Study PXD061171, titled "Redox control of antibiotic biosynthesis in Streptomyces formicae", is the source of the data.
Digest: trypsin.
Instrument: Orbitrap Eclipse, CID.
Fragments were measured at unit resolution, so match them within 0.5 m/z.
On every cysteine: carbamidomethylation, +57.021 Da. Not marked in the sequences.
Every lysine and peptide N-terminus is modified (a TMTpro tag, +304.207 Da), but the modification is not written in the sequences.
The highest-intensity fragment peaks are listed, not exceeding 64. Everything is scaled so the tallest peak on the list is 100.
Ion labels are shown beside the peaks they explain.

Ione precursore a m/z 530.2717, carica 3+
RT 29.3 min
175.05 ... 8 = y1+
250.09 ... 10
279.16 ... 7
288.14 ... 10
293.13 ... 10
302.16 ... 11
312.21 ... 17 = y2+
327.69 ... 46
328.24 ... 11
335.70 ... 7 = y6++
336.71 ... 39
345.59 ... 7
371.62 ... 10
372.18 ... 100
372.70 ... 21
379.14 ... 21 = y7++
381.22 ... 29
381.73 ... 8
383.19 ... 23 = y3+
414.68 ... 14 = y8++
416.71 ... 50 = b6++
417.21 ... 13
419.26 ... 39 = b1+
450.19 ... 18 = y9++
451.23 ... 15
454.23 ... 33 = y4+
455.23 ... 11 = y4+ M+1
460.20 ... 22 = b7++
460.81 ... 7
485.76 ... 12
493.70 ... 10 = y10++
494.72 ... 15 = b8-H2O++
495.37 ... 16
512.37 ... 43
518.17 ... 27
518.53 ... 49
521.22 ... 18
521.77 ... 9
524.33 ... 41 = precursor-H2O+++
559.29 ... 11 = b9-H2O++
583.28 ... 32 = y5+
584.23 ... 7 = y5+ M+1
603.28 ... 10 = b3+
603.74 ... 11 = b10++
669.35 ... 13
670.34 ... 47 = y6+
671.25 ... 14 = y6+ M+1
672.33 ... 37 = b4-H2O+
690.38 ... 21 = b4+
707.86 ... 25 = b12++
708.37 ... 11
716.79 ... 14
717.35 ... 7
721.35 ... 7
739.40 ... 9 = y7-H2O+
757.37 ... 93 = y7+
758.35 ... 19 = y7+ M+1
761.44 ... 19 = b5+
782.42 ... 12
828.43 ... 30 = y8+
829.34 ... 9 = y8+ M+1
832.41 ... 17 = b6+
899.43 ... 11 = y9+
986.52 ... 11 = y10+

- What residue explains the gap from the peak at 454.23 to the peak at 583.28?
  Taking the difference yields 129.05, in agreement with glutamate (E), residue mass 129.04.

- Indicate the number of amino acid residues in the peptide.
  The peptide has 13 residues.

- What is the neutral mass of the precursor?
  The calculation (m/z − 1.00728) × 3 returns 1587.793 Da.

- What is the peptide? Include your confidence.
  NPSSAASSEAAHR - 99%

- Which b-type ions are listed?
  b1, b3, b4, b5, b6, b7, b10 and b12.

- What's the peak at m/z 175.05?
  m/z 175.05 is labelled y1+, which refers to the last residue (R), charge 1+.

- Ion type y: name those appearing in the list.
  y1, y2, y3, y4, y5, y6, y7, y8, y9 and y10.

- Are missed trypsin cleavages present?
  It has none.